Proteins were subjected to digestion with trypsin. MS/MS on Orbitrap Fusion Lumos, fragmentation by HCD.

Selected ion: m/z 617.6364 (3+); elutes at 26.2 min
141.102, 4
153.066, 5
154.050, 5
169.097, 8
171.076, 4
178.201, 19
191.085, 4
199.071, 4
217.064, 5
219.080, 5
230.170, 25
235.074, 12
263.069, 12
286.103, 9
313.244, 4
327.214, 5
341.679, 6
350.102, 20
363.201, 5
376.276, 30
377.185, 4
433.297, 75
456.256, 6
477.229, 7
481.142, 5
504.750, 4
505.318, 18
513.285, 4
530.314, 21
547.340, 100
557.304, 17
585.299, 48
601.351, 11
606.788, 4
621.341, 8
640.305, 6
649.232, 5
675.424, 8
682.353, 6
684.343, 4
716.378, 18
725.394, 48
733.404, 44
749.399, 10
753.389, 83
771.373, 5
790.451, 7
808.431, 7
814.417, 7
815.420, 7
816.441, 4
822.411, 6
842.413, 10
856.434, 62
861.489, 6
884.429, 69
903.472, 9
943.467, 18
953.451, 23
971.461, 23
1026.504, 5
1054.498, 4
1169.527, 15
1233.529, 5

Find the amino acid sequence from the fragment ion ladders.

The precursor ion (m/z 617.6364, charge 3+) has a neutral mass of 1849.887 Da.

y series, reading in from the C-terminus, initial value water plus a proton (19.018):
y1 376.276: +357.258 = K(+229.16)
y2 433.297: +57.021 = G
y3 547.340: +114.043 = N
y? 733.404: +186.064 = possibly W, or A + D, or E + G
The whole peptide (MH+) lies 1117.49 above the last y ion, matching an unassigned stretch

In the b series, reading runs from the N-terminus and begins at a proton (1.007):
b? 327.214: +326.207 = an unassigned stretch
b? 456.256: +129.042 = E
b? 585.299: +129.043 = E
b? 682.353: +97.054 = P
b? 753.389: +71.036 = A
b? 884.429: +131.040 = M
b? 971.461: +87.032 = S
b? 1233.529: +262.068 = possibly D + M(+15.99), or M + M

From b 971.461, y 733.404 and the neutral mass: 147.04 = M(+15.99)
From b 1233.529, y 733.404 and the neutral mass: 115.03 = D
From b 1233.529, y 547.340 and the neutral mass: 71.03 = A

Together the steps give [326.207 Da]EEPAMSM(ox)DANGK(tmt), with each open stretch written as its mass.

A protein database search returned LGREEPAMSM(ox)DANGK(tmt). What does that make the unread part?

The gap of 326.207 is LGR, calculated 326.207.
The whole peptide comes to 1849.887 Da, against 1849.887 measured.

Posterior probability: 99%
Peak identities:
  547.340 y3
  753.389 b7
  433.297 y2
  884.429 b8
  856.434 a8
  585.299 b5
  725.394 a7
  733.404 y5
  376.276 y1
  230.170 intact tag
  953.451 b9-H2O
  971.461 b9
  530.314 y3-NH3
  350.102 int. SM(ox)D
  716.378 y5-NH3
  943.467 a9
  557.304 a5
  1169.527 b11-CH4SO
  263.069 int. M(ox)D
  235.074 int. SM(ox)
  601.351 y4-NH3
  903.472 y7-CH4SO
  169.097 int. PA
  477.229 b9-H2O++
  456.256 b4
  341.679 b6++
  682.353 b6
  327.214 b3
  217.064 int. SM(ox)-H2O
  481.142 int. MSM(ox)D
  1233.529 b11
  219.080 int. MS
  649.232 int. PAMSM(ox)D
  816.441 y6-CH4SO
  191.085 int. MS-CO
  1054.498 b10-CH4SO
  141.102 int. PA-CO